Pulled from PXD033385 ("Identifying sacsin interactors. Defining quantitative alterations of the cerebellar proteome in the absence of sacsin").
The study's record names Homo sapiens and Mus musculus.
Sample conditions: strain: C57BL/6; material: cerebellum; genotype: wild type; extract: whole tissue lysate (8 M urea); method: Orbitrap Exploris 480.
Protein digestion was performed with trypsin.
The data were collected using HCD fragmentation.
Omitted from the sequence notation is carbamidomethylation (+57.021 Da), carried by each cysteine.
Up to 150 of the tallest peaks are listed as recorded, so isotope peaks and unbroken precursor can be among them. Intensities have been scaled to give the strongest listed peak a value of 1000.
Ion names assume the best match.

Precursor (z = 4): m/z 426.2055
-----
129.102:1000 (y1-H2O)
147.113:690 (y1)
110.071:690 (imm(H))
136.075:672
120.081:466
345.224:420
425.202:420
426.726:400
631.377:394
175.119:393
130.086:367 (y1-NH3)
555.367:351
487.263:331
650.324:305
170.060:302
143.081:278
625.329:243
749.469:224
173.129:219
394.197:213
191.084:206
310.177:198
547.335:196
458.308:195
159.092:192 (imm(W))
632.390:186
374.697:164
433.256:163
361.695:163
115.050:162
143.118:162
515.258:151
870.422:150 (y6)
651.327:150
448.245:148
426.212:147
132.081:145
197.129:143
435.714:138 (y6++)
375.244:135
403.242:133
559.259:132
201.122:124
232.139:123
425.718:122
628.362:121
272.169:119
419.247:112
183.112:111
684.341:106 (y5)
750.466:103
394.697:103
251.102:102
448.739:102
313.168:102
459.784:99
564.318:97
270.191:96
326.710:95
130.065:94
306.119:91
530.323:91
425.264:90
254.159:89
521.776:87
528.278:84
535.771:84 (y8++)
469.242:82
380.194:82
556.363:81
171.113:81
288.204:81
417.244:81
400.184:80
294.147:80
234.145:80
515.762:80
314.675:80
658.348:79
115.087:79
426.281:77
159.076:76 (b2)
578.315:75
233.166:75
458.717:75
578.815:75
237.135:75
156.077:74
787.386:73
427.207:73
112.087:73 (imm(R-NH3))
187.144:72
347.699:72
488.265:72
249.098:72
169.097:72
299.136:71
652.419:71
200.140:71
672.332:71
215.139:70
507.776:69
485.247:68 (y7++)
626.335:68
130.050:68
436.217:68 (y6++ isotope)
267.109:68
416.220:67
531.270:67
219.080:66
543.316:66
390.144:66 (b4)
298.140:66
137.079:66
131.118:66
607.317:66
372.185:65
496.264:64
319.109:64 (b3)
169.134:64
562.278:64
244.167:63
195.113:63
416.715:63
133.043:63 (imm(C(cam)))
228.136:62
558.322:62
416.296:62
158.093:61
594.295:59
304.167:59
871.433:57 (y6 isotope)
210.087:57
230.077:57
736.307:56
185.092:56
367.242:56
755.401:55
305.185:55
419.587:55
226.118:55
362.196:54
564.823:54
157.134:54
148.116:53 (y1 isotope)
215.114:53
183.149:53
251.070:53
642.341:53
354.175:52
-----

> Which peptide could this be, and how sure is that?
ASCALETVWEDRHK, confident, 99%

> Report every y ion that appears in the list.
y1, y5, y6, y7 and y8.

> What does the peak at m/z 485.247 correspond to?
m/z 485.247 is y7++: the last 7 residues (VWEDRHK), charge 2+.